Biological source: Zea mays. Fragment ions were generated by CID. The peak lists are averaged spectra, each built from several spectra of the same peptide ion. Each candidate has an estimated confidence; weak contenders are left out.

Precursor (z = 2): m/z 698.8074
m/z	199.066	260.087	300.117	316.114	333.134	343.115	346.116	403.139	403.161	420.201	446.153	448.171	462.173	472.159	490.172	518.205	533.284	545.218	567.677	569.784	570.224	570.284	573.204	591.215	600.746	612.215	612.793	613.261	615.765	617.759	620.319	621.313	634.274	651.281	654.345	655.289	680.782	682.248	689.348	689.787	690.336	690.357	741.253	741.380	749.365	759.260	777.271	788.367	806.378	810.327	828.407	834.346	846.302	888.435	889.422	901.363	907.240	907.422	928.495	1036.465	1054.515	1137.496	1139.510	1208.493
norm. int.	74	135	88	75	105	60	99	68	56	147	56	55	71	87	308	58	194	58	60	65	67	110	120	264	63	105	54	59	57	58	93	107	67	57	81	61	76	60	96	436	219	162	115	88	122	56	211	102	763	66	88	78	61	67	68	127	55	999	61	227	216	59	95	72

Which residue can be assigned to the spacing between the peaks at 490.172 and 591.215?
Gap of 101.043 observed, consistent with residue mass 101.048 for threonine (T).

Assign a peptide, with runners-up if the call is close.
* SGDTETGESIDTGK (firm, 99%)

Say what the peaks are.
{"b3+": 260.087, "b4-H2O+": 343.115, "int. DTE": 346.116, "int. GDTE": 403.139, "y4+": 420.201, "a5+": 462.173, "b5-H2O+": 472.159, "b5+": 490.172, "y5+": 533.284, "b6-H2O+": 573.204, "b6+": 591.215, "y12-H2O++": 617.759, "y6+": 620.319, "y13++": 655.289, "prec-H2O++": 689.787, "y7+": 749.365, "b8-H2O+": 759.260, "b8+": 777.271, "y8-H2O+": 788.367, "y8+": 806.378, "b9-H2O+": 846.302, "y9-H2O+": 889.422, "y9+": 907.422, "y10+": 1036.465, "y11+": 1137.496}

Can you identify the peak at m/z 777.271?
The ion at m/z 777.271 is b8+, corresponding to the first 8 residues (SGDTETGE), charge 1+.

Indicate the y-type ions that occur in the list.
y4, y5, y6, y7, y8, y9, y10, y11 and y13.

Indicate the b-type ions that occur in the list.
b3, b5, b6 and b8.